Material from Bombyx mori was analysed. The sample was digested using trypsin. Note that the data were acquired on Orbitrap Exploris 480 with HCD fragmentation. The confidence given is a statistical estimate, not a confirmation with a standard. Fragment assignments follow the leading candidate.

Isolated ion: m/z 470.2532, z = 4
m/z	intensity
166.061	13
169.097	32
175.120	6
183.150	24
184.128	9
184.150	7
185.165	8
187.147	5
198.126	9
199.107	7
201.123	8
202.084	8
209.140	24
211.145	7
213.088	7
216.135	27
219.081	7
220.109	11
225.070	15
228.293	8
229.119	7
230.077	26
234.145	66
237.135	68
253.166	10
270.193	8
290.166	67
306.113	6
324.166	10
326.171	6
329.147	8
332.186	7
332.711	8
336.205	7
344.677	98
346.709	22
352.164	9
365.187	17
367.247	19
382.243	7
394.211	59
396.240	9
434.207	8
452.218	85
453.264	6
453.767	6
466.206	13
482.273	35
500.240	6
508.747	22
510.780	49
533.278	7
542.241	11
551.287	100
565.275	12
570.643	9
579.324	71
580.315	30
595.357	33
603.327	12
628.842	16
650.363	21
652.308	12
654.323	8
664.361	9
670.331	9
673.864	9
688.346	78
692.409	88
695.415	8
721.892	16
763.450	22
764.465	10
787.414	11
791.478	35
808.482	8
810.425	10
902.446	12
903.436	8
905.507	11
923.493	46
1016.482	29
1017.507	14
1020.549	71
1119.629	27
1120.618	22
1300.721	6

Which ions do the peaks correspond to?
234.145 (y2) | 365.187 (y3) | 452.218 (y4) | 551.287 (y5) | 688.346 (y6) | 344.677 (y6 2+) | 787.414 (y7) | 394.211 (y7 2+) | 902.446 (y8) | 1016.482 (y9) | 508.747 (y9 2+) | 570.643 (y15 3+) | 169.097 (b2) | 650.363 (b6) | 763.450 (b7) | 664.361 (b12 2+) | 216.135 (y2-H2O) | 434.207 (y4-H2O) | 533.278 (y5-H2O) | 670.331 (y6-H2O) | 306.113 (internal-SMS) | 324.166 (internal-HVS) | 326.171 (internal-PDL) | 329.147 (internal-VND) | 336.205 (internal-VHV) | 352.164 (internal-DVH) | 367.247 (internal-PIR) | 466.206 (internal-NDVH) | 482.273 (internal-IRPD) | 579.324 (internal-PIRPD) | 692.409 (internal-PIRPDL)

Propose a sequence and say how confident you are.
APIRPDLVNDVHVSMSK
Chance of being right: 0.99